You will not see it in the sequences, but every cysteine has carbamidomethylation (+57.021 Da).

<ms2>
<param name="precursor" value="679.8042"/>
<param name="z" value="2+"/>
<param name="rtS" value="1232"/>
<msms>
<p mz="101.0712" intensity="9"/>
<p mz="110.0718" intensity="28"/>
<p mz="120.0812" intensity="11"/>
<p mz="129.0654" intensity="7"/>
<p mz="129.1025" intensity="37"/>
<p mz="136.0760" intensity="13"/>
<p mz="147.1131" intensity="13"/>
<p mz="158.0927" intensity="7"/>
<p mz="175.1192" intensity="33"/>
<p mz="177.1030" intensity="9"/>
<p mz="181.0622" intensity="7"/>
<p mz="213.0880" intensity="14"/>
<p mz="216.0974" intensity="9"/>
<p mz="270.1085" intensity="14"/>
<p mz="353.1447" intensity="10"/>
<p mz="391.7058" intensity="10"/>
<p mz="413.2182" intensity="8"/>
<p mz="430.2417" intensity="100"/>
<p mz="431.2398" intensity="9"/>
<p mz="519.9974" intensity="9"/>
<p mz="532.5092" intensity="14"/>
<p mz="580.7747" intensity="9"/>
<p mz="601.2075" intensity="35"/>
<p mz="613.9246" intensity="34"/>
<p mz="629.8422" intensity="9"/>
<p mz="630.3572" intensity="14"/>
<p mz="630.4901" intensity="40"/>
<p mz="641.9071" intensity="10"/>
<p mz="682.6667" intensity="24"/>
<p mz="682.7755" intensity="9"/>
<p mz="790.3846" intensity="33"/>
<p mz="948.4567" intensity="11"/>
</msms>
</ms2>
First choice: [Gln->pyro-Glu]-QSPDGTCSLPSAR 99%
Modifications: cyclisation to pyroglutamate on the N-terminus; Chemical formula: C54H87N17O22S; Matched intensity: 41%; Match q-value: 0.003; Source protein: Leucyl-cystinyl aminopeptidase (Lnpep, Q8C129); Observed mass: 1357.594 Da
Identified fragments:
101.07 imm(Q)
158.09 y1-17
175.12 y1
181.06 b2-18
270.11 PDG internal
413.22 y4-17
430.24 y4
580.77 y11(2+)
630.36 y6
790.38 y7
948.46 y9

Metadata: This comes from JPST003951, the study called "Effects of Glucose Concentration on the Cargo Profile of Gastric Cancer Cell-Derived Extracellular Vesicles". The biological source of the sample is Mus musculus. The proteins had been digested by trypsin. The measurements were made on Q Exactive.